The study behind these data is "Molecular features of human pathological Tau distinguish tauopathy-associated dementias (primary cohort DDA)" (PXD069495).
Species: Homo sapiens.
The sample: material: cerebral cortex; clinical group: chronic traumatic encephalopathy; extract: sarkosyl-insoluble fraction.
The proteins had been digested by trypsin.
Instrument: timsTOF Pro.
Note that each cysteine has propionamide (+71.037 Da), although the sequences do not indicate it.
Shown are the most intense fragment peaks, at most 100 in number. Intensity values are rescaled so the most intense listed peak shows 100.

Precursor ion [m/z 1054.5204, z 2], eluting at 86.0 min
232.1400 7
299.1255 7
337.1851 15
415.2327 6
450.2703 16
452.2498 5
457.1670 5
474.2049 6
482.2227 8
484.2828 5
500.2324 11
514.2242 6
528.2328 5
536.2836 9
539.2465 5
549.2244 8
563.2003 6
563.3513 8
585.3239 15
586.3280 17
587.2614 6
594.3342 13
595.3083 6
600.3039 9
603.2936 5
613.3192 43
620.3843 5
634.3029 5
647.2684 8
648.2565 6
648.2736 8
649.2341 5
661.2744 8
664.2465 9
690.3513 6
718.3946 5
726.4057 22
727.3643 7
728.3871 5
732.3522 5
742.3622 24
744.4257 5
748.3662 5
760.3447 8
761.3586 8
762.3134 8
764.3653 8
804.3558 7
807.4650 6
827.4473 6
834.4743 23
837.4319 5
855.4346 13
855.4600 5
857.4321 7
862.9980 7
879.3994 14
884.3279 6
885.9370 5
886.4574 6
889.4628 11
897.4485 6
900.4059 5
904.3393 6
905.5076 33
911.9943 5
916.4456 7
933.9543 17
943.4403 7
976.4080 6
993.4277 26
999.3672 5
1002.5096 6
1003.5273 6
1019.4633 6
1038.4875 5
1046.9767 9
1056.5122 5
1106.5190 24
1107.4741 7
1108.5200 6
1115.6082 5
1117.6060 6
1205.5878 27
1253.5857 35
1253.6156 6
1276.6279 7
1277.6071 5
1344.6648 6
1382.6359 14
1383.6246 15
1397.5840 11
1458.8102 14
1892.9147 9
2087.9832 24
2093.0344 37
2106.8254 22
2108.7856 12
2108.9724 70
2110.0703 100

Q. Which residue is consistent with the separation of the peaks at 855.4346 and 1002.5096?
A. The peaks are 147.0750 apart, matching phenylalanine (F) with residue mass 147.0684.

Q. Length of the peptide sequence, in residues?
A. A total of 17 residues.

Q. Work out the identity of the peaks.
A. y4 at 536.2836, y6 at 764.3653, y7 at 879.3994, y8 at 993.4277, y9 at 1106.5190, y10 at 1253.5857, y11 at 1382.6359, y12^2+ at 748.3662, b4 at 500.2324, b5 at 613.3192, b6 at 726.4057, b7 at 855.4346, b8 at 1002.5096, b9 at 1115.6082, b11 at 1344.6648, y8-17 at 976.4080, b4-18 at 482.2227, b5-18 at 595.3083, b7-18 at 837.4319, a5 at 585.3239, a7 at 827.4473

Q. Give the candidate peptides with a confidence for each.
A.
- LEQEILEFINDNNNQFK: very high, 99%